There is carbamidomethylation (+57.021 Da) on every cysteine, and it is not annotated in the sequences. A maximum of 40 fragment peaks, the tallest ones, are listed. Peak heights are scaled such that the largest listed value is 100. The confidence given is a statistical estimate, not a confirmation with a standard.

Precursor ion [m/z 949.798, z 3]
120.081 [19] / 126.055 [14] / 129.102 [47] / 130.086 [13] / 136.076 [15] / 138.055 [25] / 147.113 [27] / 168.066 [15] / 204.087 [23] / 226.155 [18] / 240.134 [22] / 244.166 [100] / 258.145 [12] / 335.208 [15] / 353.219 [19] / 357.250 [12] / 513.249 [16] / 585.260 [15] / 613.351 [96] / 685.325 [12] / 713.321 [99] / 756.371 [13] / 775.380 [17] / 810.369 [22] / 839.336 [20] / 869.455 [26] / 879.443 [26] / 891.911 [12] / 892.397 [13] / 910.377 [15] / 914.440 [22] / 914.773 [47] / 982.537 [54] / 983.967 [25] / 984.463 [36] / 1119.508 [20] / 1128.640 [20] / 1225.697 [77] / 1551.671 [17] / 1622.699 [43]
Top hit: (ac)-AEGERQPPPDSSEEAPPATQNFIIPK
Assignment confidence: probable
Modifications: acetylation on the N-terminus
Molecular formula: C124H191N33O44
Calculated mass: 2846.3723 Da
Explained intensity: 55%
Cleavages seen: 9 of 25
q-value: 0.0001
Source protein: Serine/threonine-protein phosphatase 2A activator (PTPA, Q15257)
Protein positions: 2-27
Taxon: Homo sapiens
Observed mass: 2846.372 Da
Assignments: 120.081: Imm-F, 129.102: y1-H2O, 130.086: y1-NH3, 147.113: y1, 226.155: y2-H2O, 244.166: y2, 357.250: y3, 585.260: b5, 613.351: y11++, 685.325: a6, 713.321: b6, 810.369: b7, 1119.508: b10, 1128.640: y10, 1225.697: y11, 1622.699: b15

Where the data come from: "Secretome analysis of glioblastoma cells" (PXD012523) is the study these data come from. This sample is of Homo sapiens origin. The study asks which proteins glioblastoma cells secrete under hypoxia in a PERK-dependent way. Conditioned serum-free media from LN308 cells were collected after 72 h under hypoxia or normoxia, with or without the PERK inhibitor GSK2606414, and analysed by label-free shotgun proteomics. The protease used was trypsin. The measurements used Q Exactive as the mass spectrometer and HCD for fragmentation.